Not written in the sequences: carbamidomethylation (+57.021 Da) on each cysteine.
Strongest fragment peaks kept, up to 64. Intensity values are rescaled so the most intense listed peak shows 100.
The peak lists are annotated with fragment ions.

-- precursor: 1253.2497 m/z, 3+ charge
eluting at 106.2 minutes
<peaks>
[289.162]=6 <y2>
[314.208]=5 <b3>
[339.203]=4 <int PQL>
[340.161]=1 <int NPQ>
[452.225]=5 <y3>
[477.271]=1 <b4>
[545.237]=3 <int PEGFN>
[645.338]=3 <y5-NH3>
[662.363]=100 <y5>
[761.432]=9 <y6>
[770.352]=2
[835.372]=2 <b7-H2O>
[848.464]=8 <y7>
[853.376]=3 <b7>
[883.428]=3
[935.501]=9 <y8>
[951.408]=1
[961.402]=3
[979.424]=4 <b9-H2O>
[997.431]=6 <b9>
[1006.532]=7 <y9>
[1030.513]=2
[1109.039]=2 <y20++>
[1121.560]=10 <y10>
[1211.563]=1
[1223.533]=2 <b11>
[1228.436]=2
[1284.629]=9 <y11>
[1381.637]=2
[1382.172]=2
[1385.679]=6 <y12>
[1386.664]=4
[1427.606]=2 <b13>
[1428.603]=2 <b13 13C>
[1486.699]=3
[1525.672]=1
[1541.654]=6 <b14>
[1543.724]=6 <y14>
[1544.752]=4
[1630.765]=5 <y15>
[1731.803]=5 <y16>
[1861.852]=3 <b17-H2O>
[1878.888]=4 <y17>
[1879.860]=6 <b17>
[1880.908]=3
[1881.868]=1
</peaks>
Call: TLVYCSEGSPEGFNPQLFTSGTTYDASSVPLYNR
Assignment confidence: secure, 99%
Monoisotopic mass: 3756.7254 Da
Mass error: +0.5 ppm
Cleavages seen: 21 of 33
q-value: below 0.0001
Protein match: Dipeptide-binding protein (dppA, P23847)
Residues the ladder does not order: T1-V3, C5-E7, G8-S9, P10-E11, G12-F13, P15-L17, G21-T22, P30-L31, N33-R34

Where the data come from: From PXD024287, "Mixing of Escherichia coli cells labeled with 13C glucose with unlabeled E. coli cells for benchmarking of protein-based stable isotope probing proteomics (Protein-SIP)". Sample from Escherichia coli. Sample details: strain: K-12; material: cell pellet; medium: M9 minimal medium with glucose. The protein sample was treated with trypsin for digestion. MS/MS on Q Exactive Plus, fragmentation by HCD.